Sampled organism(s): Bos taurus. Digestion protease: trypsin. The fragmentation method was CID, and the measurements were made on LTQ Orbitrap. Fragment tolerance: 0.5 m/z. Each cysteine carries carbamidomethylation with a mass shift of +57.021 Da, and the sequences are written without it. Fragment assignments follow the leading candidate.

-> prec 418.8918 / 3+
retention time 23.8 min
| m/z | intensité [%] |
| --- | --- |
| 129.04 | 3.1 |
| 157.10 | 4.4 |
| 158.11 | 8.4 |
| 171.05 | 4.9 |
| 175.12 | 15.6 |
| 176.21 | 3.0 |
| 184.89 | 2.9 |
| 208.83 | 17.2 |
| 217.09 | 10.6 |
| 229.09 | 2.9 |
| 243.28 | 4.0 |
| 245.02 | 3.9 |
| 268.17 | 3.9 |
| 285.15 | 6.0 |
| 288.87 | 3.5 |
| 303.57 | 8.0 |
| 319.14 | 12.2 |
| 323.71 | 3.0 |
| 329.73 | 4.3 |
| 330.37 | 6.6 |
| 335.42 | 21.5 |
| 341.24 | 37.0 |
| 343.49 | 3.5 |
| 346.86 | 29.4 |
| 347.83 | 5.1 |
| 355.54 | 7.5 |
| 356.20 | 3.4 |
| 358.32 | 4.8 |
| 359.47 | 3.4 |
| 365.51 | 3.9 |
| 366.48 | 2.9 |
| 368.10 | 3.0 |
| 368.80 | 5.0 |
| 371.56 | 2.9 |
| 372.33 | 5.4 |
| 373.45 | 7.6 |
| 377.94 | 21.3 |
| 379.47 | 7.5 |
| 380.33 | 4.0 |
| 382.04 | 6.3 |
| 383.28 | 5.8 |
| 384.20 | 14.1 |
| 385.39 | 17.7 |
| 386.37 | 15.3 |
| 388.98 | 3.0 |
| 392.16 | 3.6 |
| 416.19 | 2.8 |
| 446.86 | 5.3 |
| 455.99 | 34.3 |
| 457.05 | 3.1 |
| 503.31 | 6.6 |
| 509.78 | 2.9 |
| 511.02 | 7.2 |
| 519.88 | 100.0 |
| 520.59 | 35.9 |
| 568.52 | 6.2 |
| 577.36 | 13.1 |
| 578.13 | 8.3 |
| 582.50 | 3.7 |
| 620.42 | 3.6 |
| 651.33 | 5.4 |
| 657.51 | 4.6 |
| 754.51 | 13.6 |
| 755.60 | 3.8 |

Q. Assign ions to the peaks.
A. y1 at 175.12; y3 at 319.14; y4 at 416.19; y4^2 at 208.83; y5 at 503.31; y8 at 754.51; y8^2 at 377.94; y9^2 at 455.99; y10^2 at 519.88; y10^3 at 346.86; y11^2 at 577.36; y11^3 at 385.39; b2 at 217.09; y1-H2O at 157.10; y1-NH3 at 158.11; y8 13C at 755.60

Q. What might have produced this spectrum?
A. TDKRPPGSPSGR - confident

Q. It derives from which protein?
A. Ankyrin 2 (ANK2, A0AAA9T728), residues 1958 to 1969.

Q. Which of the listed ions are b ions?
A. b2.